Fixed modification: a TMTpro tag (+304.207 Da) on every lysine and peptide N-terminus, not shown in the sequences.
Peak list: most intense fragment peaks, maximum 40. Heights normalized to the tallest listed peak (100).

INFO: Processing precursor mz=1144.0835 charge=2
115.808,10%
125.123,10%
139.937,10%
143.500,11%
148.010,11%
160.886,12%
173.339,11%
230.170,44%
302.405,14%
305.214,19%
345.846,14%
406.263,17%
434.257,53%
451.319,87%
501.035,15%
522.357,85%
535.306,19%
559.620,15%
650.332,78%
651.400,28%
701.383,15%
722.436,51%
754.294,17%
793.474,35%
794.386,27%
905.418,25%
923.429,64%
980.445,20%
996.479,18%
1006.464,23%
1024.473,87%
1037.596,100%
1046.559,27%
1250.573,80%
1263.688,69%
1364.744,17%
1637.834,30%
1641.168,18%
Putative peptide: ETDGSETPEPFAAEAK
ID confidence: 99%
Chemical formula: C87[13C]14H157N19[15N]4O36; Precursor mass error: +0.5 ppm; Intensity explained: 79%; Cleavages seen: 12 of 15; Protein match: Staphylococcal nuclease domain-containing protein 1 (Snd1, Q78PY7); Location: 234-249; Precursor neutral mass: 2286.152 Da; Order not fixed by the main ion series: G4-S5, P8-E9, P10-F11
Peaks accounted for: 451.319 y1 | 522.357 y2 | 651.400 y3 | 722.436 y4 | 793.474 y5 | 1037.596 y7 | 1263.688 y9 | 1364.744 y10 | 1637.834 y13 | 434.257 b1 | 535.306 b2 | 650.332 b3 | 794.386 b5 | 923.429 b6 | 1024.473 b7 | 1250.573 b9 | 905.418 b6-H2O | 1006.464 b7-H2O | 406.263 a1 | 996.479 a7 | 305.214 whole tag

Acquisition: The sample was taken from Mus musculus. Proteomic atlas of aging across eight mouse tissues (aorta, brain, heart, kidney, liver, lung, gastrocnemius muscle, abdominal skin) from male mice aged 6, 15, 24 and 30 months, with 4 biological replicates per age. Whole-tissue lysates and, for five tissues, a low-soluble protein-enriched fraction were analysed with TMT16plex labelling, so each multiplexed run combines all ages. The sample: strain: C57BL/6J; genotype: wild type; mixed in run: ages 6, 15, 24 and 30 months. The digesting enzyme was trypsin. The experiment used Orbitrap Fusion Lumos as its mass spectrometer.